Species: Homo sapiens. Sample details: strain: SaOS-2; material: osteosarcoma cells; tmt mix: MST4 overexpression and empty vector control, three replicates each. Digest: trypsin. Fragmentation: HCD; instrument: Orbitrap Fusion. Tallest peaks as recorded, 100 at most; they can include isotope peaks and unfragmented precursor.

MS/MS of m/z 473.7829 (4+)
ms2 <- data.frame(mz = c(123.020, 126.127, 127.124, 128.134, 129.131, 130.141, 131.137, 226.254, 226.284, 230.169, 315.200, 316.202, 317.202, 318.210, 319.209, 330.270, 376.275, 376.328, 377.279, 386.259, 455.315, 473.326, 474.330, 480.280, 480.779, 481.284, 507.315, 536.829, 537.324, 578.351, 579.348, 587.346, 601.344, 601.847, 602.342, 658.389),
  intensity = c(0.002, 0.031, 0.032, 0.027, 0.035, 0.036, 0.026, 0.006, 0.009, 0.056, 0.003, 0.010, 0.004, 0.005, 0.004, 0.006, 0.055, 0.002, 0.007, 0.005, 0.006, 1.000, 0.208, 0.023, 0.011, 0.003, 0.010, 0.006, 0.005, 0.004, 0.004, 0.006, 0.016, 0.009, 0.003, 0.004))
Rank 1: (tmt)-QK(tmt)EDLELAMK(tmt) (0.99)
Theoretical neutral mass: 1891.1057 Da
Error: -1.7 ppm
Backbone bonds with an ion: 5 of 9
Protein's organism: Homo sapiens
Neutral mass: 1891.102 Da
Ion assignments: 230.169 tag ion, 376.275 y1, 130.141 reporter ion, 129.131 reporter ion, 127.124 reporter ion, 126.127 reporter ion, 128.134 reporter ion, 131.137 reporter ion, 480.280 b4^2, 601.344 b6^2, 480.779 b4^2 iso1, 507.315 y2, 601.847 b6^2 iso1, 377.279 y1 iso1, 578.351 y3, 481.284 b4^2 iso2